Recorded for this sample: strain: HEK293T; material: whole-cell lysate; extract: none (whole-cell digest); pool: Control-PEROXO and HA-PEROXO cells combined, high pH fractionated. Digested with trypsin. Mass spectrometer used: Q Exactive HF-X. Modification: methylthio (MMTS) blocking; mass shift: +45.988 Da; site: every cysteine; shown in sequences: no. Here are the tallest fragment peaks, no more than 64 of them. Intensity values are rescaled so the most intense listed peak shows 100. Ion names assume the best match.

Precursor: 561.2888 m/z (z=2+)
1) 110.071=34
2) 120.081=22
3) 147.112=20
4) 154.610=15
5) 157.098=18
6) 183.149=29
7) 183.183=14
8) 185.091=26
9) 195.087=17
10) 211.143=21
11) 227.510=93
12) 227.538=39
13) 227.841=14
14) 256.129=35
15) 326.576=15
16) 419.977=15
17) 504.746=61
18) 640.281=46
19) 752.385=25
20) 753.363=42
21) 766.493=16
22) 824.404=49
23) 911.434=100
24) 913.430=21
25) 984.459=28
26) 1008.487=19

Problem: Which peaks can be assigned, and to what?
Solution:
y1	147.112
internal PS-CO	157.098
a2	183.149
internal PS	185.091
b2	211.143
internal PSA	256.129
y10²⁺	504.746
y6	640.281
y7	753.363
y8	824.404
y9	911.434
y10	1008.487

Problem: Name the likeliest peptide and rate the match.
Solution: LPSALTATACK
Posterior probability: 99%
Runners-up: nothing close

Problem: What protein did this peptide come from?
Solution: La-related protein 4B (LARP4B, Q92615), residues 624 to 634.

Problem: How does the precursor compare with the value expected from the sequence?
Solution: Computed m/z 561.2883, giving +0.9 ppm error.

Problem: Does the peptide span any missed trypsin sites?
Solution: It has none.